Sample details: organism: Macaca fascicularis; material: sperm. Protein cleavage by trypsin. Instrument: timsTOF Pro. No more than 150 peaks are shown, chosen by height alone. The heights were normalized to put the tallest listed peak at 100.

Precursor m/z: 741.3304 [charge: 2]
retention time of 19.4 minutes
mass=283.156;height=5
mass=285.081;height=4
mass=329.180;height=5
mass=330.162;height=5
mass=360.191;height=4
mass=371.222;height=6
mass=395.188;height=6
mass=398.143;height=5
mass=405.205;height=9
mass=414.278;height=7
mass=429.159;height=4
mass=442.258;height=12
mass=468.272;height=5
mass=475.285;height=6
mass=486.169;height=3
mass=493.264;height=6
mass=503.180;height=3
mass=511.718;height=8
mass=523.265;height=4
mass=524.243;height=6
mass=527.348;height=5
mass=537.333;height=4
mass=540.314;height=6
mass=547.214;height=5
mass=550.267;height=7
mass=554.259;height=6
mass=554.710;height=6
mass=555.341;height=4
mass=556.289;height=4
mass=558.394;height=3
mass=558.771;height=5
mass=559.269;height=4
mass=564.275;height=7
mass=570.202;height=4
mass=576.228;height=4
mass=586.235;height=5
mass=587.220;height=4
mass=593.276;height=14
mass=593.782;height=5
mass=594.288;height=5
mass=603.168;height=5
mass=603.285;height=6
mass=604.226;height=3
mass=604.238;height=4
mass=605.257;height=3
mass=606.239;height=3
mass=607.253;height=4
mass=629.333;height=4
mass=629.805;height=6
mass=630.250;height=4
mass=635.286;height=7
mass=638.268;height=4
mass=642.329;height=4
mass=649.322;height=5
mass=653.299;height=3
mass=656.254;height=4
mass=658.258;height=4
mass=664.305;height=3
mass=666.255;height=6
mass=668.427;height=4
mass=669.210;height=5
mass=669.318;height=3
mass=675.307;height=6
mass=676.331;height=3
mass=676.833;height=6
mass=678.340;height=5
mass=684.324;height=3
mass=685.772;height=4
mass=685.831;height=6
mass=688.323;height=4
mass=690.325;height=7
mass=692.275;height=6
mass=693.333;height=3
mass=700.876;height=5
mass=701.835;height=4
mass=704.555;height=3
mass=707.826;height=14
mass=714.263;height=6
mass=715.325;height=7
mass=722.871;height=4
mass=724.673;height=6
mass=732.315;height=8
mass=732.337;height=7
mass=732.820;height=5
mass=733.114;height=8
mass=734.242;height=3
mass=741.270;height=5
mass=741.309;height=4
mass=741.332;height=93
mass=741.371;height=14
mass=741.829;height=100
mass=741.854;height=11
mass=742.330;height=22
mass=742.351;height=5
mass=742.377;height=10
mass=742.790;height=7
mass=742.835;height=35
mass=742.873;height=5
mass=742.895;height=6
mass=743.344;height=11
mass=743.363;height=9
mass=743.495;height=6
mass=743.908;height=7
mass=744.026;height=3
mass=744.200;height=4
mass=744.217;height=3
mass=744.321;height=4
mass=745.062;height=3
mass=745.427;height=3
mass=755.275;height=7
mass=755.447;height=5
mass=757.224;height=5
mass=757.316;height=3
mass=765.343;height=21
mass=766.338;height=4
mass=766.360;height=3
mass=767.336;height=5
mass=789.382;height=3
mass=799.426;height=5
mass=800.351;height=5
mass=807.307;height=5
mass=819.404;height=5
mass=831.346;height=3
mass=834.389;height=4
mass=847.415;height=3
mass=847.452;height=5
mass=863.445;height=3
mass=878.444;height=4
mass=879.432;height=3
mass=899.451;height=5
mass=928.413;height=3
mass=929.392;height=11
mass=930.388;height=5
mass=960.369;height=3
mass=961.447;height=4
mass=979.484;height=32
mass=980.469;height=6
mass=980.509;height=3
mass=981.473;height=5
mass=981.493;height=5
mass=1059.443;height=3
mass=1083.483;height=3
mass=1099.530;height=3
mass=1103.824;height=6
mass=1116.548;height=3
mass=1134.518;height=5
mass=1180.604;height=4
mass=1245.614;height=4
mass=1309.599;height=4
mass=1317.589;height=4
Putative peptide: DYSHTLTC(cam)VTER, probability 0.90
Formula: C61H96N18O23S
Theoretical neutral mass: 1480.6616 Da
Precursor mass error: -10.4 ppm
Intensity explained: 35%
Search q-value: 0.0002
Observed mass: 1480.646 Da
Order not shown by the fragments: D1-S3, C8-V9, T10-R12
Ion assignments: 741.829 (parent++ isotope) | 741.332 (parent++) | 979.484 (y8) | 742.330 (parent++ 2nd isotope) | 765.343 (y6) | 593.276 (y10-H2O++) | 405.205 (y3) | 732.337 (parent-H2O++) | 550.267 (y9-NH3++) | 675.307 (y11-NH3++) | 594.288 (y10-H2O++ 2nd isotope) | 593.782 (y10-H2O++ isotope) | 558.771 (y9++) | 800.351 (b7-H2O) | 586.235 (b5-H2O) | 559.269 (y9++ isotope) | 878.444 (y7) | 604.238 (b5) | 1059.443 (b9-H2O) | 1099.530 (y9-NH3) | 664.305 (y5) | 503.180 (b4) | 960.369 (b8-H2O) | 1116.548 (y9)